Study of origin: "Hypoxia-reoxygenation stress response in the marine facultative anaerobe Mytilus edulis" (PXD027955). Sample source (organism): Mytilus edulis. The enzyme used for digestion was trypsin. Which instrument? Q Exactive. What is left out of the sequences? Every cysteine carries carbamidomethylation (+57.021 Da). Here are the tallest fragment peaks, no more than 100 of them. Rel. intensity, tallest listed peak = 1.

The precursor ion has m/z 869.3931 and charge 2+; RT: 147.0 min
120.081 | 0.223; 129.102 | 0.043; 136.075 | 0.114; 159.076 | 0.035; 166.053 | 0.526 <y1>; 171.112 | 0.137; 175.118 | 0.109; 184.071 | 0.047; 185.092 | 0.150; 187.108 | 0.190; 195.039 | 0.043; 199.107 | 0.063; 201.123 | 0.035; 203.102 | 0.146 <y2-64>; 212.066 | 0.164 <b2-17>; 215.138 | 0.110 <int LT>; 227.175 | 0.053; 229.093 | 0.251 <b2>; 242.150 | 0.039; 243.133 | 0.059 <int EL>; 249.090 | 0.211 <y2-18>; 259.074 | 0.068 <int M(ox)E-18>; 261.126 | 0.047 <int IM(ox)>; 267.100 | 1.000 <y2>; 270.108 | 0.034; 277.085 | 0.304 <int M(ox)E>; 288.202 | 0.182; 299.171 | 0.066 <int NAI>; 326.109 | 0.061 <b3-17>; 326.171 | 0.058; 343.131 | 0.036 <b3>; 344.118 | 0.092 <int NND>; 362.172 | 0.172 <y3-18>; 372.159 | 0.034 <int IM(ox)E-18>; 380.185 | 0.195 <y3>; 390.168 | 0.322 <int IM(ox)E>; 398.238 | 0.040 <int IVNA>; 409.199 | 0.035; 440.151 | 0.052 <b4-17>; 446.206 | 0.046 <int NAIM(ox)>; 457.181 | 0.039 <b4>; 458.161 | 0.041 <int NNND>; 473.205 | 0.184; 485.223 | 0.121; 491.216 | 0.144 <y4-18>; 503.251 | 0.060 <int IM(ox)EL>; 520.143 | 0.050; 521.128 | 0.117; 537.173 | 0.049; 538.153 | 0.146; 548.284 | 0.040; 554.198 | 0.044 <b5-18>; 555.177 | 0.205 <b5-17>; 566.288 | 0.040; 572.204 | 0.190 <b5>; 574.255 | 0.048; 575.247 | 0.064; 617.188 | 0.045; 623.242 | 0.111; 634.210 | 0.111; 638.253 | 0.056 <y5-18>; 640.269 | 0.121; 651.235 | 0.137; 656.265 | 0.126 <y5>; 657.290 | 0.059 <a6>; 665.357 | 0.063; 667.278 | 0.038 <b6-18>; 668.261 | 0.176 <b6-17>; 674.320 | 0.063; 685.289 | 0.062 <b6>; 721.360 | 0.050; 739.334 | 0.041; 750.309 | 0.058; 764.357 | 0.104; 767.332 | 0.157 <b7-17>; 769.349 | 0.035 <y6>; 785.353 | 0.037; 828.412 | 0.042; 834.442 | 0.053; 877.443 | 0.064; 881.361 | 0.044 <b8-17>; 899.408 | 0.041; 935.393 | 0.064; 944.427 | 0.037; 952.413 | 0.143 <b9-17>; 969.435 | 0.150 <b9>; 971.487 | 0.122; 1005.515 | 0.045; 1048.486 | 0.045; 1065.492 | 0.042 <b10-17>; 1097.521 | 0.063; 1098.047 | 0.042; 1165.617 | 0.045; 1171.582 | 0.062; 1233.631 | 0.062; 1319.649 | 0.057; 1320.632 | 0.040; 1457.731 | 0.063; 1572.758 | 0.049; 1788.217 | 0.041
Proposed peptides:
* NNNNDIVNAIM(ox)ELTM(ox) (prob. 99%)
Mods: oxidation on M11 and oxidation on M15; Calculated mass: 1736.7709 Da; Precursor error: +0.4 ppm; Bonds covered: 10 of 14; Protein: EGD2 (MEDL_24135, A0A8S3RTF5); Organism: Mytilus edulis; Residues the ladder does not order: V7-A9, M11-E12